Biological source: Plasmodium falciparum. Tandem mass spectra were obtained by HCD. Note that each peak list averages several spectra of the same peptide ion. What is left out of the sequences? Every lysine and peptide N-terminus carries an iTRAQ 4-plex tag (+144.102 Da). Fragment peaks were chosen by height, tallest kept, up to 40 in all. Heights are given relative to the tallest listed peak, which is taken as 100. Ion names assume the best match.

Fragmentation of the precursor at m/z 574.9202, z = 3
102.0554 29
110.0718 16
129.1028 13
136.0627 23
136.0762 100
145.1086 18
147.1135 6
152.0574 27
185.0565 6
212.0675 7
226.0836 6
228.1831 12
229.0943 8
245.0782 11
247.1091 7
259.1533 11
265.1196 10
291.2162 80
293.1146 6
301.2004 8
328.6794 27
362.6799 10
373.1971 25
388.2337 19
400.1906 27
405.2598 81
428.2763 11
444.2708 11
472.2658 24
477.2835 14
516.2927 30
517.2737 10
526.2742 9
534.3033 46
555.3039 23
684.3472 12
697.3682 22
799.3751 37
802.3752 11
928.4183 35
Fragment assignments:
ion	m/z
imm. E	102.0554
imm. Y	136.0762
intact tag	145.1086
internal ED	245.0782
b1	259.1533
internal EY-CO	265.1196
y1	291.2162
internal EY	293.1146
b2	373.1971
y2-NH3	388.2337
y2	405.2598
a3	444.2708
b3	472.2658
y3-H2O	516.2927
y3-NH3	517.2737
y3	534.3033
b4-H3PO4	555.3039
b5-H3PO4	684.3472
y4	697.3682
b6-H3PO4	799.3751
b7-H3PO4	928.4183
Rank 1: NNVT(ph)EDEYENK, firm, 99%
Modifications: phosphorylation on T4; Formula: C63[13C]6H108N17[15N]2O30P; Monoisotopic mass: 1721.7389 Da; Cleavages seen: 7 of 10; Order not shown by the fragments: T4-E7